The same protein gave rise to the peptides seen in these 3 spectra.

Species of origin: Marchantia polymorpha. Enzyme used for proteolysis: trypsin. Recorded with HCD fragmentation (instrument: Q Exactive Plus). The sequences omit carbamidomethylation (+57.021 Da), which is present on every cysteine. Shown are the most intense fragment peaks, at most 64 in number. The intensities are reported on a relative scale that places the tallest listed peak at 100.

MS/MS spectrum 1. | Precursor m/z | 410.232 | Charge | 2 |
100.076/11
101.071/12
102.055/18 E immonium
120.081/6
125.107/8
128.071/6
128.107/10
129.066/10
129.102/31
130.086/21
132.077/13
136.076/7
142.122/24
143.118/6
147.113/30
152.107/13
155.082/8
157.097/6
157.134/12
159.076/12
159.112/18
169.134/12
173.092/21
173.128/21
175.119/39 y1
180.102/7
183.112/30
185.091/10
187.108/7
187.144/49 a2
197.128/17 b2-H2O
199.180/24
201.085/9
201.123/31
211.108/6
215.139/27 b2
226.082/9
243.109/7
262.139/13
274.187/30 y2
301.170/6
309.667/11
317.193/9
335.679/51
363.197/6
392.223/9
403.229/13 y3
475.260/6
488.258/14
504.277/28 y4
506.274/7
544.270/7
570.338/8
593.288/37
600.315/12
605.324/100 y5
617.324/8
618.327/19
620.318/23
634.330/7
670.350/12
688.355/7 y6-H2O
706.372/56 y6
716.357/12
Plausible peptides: {"LTTTEVR": "99%"}

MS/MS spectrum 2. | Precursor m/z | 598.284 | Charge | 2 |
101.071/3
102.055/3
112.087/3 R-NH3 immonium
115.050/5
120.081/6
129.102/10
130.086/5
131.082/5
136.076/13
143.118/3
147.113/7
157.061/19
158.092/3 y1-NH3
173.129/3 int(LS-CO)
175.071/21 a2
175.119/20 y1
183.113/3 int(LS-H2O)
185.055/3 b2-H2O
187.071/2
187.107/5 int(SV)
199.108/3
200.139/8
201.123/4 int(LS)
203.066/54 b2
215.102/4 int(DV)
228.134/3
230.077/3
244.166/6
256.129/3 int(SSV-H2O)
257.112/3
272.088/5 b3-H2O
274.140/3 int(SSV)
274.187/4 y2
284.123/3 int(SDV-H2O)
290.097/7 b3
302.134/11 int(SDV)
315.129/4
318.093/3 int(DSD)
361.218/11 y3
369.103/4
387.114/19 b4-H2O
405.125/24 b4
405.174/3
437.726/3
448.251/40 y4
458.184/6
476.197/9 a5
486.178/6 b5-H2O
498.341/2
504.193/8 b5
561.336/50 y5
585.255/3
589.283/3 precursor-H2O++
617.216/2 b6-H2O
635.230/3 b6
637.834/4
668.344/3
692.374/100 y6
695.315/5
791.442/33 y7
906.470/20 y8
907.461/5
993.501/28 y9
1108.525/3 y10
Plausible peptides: {"SDSDVMLSSVR": "99%"}

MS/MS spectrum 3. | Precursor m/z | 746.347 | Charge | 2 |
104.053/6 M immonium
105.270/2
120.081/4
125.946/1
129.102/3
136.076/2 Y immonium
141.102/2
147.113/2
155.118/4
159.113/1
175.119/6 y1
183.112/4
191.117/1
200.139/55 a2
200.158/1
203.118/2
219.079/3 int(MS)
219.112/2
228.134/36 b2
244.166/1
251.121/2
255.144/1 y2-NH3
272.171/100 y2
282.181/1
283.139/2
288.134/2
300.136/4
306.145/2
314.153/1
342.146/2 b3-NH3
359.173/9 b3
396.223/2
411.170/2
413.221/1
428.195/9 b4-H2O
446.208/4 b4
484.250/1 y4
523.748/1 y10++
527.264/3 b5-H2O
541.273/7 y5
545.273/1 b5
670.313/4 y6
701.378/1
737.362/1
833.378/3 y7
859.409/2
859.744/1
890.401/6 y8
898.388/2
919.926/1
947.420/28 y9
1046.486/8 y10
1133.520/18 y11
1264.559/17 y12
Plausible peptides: {"NIMSVGGYEGPDPR": "99%"}

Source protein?
Conserved oligomeric Golgi complex subunit 4 (AXG93_1774s1140, A0A176W1R8).

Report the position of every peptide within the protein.
SDSDVMLSSVR (61-71), NIMSVGGYEGPDPR (315-328), LTTTEVR (700-706).

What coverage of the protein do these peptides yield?
Sequence coverage is 4% (32 of 725 residues).